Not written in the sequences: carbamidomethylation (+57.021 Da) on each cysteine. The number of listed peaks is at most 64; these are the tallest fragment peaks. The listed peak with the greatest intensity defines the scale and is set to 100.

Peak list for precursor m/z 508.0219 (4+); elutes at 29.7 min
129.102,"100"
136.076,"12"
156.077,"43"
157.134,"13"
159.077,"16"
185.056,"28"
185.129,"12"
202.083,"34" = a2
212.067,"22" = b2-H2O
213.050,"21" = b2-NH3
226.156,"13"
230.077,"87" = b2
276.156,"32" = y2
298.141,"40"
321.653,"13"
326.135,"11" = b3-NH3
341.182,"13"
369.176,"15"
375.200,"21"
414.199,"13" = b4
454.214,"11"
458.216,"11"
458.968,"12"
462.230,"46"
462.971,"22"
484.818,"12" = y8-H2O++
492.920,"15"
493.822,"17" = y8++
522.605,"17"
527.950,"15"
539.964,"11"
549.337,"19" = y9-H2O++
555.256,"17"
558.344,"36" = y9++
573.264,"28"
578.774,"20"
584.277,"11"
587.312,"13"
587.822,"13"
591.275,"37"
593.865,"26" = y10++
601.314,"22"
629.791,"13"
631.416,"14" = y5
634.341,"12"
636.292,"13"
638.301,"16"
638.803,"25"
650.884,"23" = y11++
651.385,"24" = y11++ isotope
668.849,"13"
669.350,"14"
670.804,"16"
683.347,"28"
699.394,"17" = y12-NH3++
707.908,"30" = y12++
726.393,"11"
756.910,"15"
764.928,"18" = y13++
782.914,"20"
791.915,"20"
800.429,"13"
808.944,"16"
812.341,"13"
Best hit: DNIASNNNAENLKKVKKE
ID confidence: confident, 99%
Chemical formula: C84H145N27O31
Theoretical neutral mass: 2028.0600 Da
Error: -0.7 ppm
Share of listed intensity explained: 33%
Bond coverage: 10 of 17
Measured neutral mass: 2028.058 Da
Stretches of unproven order: D1-N2, I3-A4, N11-K13, K14-K16, K17-E18

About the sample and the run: The proteins underwent Asp-N digestion. MS/MS on Orbitrap Exploris 480, fragmentation by HCD.